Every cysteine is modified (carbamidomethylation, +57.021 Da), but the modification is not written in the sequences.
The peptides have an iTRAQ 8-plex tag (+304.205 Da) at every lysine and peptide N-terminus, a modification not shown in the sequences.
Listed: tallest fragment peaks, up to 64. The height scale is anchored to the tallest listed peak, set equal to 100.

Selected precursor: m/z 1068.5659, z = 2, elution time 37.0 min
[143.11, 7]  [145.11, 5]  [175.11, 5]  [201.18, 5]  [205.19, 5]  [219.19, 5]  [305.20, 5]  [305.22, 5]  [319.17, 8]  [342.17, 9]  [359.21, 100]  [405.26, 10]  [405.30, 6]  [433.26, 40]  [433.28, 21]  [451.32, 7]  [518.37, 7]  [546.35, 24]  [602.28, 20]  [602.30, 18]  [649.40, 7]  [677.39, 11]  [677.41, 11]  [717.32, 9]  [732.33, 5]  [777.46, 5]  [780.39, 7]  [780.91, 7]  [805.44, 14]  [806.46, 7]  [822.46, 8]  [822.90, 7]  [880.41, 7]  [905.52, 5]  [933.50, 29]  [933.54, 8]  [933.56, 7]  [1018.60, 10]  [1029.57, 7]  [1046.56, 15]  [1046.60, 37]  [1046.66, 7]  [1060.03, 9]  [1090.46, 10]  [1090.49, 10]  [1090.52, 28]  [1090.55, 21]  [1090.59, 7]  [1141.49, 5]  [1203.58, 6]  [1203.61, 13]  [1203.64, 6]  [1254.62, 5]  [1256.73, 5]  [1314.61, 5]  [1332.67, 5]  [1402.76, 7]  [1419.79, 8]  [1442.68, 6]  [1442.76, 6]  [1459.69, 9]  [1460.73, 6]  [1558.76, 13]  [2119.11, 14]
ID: QLMQQLPIYDQDPSR 0.99
Molecular formula: C86[13C]7H150N25[15N]O29S; Error: +8.6 ppm; Share of listed intensity explained: 56%; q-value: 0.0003; Protein: LIM and cysteine rich domains 1 (LMCD1, A0ABI7VXJ9); Position in protein: 156-170; Species: Felis catus; Precursor neutral mass: 2135.117 Da; Order not shown by the fragments: P7-I8, Q11-D12, P13-R15
Annotation:
[143.11, 7] [?]  [145.11, 5] [?]  [175.11, 5] [?]  [201.18, 5] [?]  [205.19, 5] [?]  [219.19, 5] [?]  [305.20, 5] [?]  [305.22, 5] [?]  [319.17, 8] [?]  [342.17, 9] [y3-NH3]  [359.21, 100] [y3]  [405.26, 10] [?]  [405.30, 6] [?]  [433.26, 40] [b1]  [433.28, 21] [?]  [451.32, 7] [?]  [518.37, 7] [a2]  [546.35, 24] [b2]  [602.28, 20] [y5]  [602.30, 18] [y10++]  [649.40, 7] [a3]  [677.39, 11] [b3]  [677.41, 11] [?]  [717.32, 9] [y6]  [732.33, 5] [?]  [777.46, 5] [?]  [780.39, 7] [?]  [780.91, 7] [?]  [805.44, 14] [b4]  [806.46, 7] [?]  [822.46, 8] [?]  [822.90, 7] [?]  [880.41, 7] [?]  [905.52, 5] [?]  [933.50, 29] [b5]  [933.54, 8] [?]  [933.56, 7] [?]  [1018.60, 10] [?]  [1029.57, 7] [b6-NH3]  [1046.56, 15] [?]  [1046.60, 37] [b6]  [1046.66, 7] [?]  [1060.03, 9] [parent-NH3++]  [1090.46, 10] [?]  [1090.49, 10] [?]  [1090.52, 28] [y9]  [1090.55, 21] [?]  [1090.59, 7] [?]  [1141.49, 5] [?]  [1203.58, 6] [?]  [1203.61, 13] [y10]  [1203.64, 6] [?]  [1254.62, 5] [?]  [1256.73, 5] [b8]  [1314.61, 5] [y11-NH3]  [1332.67, 5] [?]  [1402.76, 7] [b9-NH3]  [1419.79, 8] [b9]  [1442.68, 6] [y12-NH3]  [1442.76, 6] [?]  [1459.69, 9] [y12]  [1460.73, 6] [?]  [1558.76, 13] [?]  [2119.11, 14] [?]

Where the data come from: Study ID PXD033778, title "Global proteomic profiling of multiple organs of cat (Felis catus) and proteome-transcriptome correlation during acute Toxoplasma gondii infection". The sample was sourced from Felis catus. The sample: time: 7 days post-infection. Enzyme: trypsin. The spectra were recorded on TripleTOF 5600.